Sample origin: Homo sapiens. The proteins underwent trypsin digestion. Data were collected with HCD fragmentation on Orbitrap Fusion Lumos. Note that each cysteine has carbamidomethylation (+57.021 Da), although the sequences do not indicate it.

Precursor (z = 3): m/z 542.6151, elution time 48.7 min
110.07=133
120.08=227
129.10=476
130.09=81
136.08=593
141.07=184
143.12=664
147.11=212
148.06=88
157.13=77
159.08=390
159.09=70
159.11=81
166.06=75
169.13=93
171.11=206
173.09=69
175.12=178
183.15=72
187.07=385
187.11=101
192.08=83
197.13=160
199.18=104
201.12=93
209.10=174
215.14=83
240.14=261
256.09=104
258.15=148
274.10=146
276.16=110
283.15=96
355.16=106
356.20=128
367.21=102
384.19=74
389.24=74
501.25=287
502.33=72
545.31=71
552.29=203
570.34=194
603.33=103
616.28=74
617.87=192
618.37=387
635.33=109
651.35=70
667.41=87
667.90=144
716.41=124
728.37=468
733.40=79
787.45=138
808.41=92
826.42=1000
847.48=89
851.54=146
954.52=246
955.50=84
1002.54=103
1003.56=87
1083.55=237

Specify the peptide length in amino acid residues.
The peptide is 14 residues long.

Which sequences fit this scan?
AVGESVQ[Deamidated]KPLDYYR (prob. 98%)

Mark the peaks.
136.08: Y immonium
143.12: a2
171.11: b2
175.12: y1
256.09: internal GES-H2O
274.10: internal GES
501.25: y3
616.28: y4
635.33: y10^2+
728.37: y12^2+
808.41: y6-H2O
826.42: y6
954.52: y7
1083.55: y8

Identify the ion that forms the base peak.
m/z 826.42, ion y6, the last 6 residues (PLDYYR), charge 1+.

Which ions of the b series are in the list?
b2.

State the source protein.
UDP-glucose 4-epimerase (GALE, Q14376), residues 93 to 106.

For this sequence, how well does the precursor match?
The computed m/z is 542.6105; the error is therefore +8.5 ppm.